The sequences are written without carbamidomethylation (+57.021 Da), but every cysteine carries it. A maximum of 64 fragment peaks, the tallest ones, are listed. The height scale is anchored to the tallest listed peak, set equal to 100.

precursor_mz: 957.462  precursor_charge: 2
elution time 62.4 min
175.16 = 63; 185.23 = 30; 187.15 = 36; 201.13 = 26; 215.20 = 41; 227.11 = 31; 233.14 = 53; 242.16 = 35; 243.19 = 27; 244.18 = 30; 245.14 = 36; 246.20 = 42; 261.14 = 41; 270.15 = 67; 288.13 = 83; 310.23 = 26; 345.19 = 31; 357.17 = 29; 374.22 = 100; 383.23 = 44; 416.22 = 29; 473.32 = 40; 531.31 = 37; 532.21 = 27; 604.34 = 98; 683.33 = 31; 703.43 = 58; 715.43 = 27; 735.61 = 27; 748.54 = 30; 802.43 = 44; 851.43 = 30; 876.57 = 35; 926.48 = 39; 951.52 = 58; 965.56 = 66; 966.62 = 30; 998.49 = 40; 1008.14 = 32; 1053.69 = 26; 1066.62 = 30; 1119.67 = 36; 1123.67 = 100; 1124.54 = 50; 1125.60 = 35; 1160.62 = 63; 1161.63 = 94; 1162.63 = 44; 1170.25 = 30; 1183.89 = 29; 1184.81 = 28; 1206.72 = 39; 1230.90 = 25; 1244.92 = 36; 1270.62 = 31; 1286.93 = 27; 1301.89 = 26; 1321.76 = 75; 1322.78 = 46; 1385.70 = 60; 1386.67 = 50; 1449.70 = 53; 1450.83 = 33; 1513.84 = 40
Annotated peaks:
175.16  y1
187.15  b2
246.20  y2
270.15  b3-18
288.13  b3
357.17  y4-17
374.22  y4
383.23  b4-18
473.32  y5
604.34  y6
703.43  y7
802.43  y8
965.56  y9
966.62  y9 M+1
1066.62  y10
1123.67  y11
1124.54  y11 M+1
1270.62  y12
1385.70  y13
1386.67  y13 M+1
1513.84  y14
Best hit: DATLQDM(ox)GTYVVMVGAAR
Conf.: high, 99%
Other candidates: none
Modified residues: oxidation on M7 | Elemental formula: C80H132N22O28S2 | Calculated monoisotopic mass: 1912.9023 Da | Intensity explained: 42% | Bonds covered: 15 of 17 | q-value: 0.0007 | Order not shown by the fragments: D1-A2, G15-A16

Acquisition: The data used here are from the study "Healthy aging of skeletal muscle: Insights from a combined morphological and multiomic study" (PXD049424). The sample analysed here came from Homo sapiens. Experimental condition: material: skeletal muscle biopsy; clinical group: healthy (no neuromuscular disorder); extract: whole tissue protein lysate, tryptic digest. The digesting enzyme was trypsin. MS/MS on Orbitrap Fusion Lumos, fragmentation by HCD. Expect fragment mass errors of up to 0.5 m/z.